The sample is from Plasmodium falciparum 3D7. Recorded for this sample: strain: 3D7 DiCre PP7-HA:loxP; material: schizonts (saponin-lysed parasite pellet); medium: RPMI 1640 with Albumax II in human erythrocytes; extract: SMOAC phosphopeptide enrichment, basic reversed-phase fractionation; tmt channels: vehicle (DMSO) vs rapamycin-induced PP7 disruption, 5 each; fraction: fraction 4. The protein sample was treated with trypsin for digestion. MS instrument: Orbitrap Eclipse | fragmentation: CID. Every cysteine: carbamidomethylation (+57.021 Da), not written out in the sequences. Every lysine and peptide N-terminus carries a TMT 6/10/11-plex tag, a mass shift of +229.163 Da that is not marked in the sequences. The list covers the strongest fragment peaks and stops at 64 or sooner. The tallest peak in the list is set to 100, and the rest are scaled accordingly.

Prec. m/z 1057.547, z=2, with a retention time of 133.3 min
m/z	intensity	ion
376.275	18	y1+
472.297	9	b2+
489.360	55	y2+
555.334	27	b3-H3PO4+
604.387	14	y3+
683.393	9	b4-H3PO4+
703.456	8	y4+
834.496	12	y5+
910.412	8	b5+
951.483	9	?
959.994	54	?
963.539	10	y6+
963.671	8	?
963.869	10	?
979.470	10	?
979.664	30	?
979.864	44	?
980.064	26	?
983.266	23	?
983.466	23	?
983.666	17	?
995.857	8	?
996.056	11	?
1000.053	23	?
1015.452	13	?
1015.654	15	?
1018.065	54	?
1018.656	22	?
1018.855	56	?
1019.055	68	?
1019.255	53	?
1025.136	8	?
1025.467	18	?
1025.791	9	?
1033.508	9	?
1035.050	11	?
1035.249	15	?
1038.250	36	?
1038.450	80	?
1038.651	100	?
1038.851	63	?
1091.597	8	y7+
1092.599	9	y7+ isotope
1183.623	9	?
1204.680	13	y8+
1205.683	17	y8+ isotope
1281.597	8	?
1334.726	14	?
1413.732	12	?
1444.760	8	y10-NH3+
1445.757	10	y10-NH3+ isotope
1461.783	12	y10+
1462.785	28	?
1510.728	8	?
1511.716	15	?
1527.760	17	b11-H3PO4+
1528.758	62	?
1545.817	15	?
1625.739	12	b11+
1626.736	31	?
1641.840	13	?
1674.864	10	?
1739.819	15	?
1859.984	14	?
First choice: IET[+79.9663]QELQEMVDIK
Estimated probability: 0.99
Calculated mass: 2113.0784 Da
Explained intensity: 19%
Bonds covered: 10 of 12
Organism: Plasmodium falciparum
Order not shown by the fragments: I1-E2, Q4-E5